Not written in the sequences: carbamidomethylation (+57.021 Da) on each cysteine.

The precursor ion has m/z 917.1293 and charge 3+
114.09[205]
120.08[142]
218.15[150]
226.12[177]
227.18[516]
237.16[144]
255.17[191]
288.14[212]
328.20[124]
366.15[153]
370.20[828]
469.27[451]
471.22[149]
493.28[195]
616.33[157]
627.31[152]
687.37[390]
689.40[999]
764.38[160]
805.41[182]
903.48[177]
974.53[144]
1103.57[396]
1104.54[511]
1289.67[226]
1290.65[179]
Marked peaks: 114.09: a1 | 120.08: imm F | 218.15: y2 | 226.12: internal PQ | 227.18: a2 | 237.16: b2-H2O | 255.17: b2 | 328.20: y3-H2O | 366.15: internal FAM(ox) | 370.20: b3 | 469.27: b4 | 471.22: internal PQSGT | 493.28: y4 | 616.33: b5 | 687.37: b6 | 689.40: y6 | 903.48: y8 | 974.53: y9 | 1103.57: y10 | 1289.67: y12
First choice: (ac)-VIDVFAM(ox)PQSGTGVSVEAVDPVFQAK (35%) or something else (65%)
Neutral mass: 2748.366 Da

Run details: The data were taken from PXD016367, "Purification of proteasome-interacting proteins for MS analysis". The biological source of the sample is Homo sapiens. Sample details: strain: HCT116; material: cells; genotype: PSMD6-EGFP-3xFLAG knock-in (homozygous); treatment: formaldehyde cross-linking 0.2%; extract: anti-FLAG pull-down, FLAG peptide elution. Peptides were produced with trypsin as the protease. The measurements used Q Exactive as the mass spectrometer and HCD for fragmentation.